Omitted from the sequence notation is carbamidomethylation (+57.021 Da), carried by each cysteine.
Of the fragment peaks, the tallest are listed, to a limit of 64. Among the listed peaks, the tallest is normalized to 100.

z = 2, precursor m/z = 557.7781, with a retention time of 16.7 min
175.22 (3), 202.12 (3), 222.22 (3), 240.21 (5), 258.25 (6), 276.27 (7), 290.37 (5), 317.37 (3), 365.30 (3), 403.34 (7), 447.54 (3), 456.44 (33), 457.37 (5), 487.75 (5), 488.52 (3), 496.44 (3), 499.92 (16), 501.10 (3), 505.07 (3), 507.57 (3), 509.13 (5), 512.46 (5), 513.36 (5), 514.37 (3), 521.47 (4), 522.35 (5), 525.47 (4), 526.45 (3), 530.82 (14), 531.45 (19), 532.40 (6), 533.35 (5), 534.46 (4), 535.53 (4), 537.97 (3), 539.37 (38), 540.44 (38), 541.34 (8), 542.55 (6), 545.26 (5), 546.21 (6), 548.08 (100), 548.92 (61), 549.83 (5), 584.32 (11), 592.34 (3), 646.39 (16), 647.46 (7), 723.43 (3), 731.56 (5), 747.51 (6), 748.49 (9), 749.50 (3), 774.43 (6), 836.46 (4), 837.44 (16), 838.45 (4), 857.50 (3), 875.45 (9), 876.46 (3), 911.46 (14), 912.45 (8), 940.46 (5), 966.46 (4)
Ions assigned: 175.22: y1 +R | 403.34: y3 +ID | 531.45: y4 +Q | 646.39: y5 +D | 774.43: y6 +Q | 875.45: y7 +T | 240.21: b2 +[Gln->pyro-Glu]-QK | 584.32: b5 +TQD | 940.46: b8 +QID | 857.50: y7-H2O | 222.22: b2-H2O | 532.40: y4+i | 647.46: y5+i | 876.46: y7+i
Best candidate: [Gln->pyro-Glu]-QKTQDQIDR
Confidence: confident, 99%
Modified residues: cyclisation to pyroglutamate on the N-terminus | Elemental formula: C45H75N15O18 | Theoretical neutral mass: 1113.5415 Da | Share of listed intensity explained: 17% | Bond coverage: 6 of 8

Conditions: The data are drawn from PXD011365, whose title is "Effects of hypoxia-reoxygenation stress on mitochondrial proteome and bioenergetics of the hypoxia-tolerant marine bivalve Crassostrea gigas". Taxon: Magallana gigas. The sample: material: gill mitochondria; extract: phosphoprotein-enriched mitochondrial proteins. Proteolytic enzyme: trypsin. Ion dissociation was performed by CID. Fragment m/z values are accurate only to about 0.5.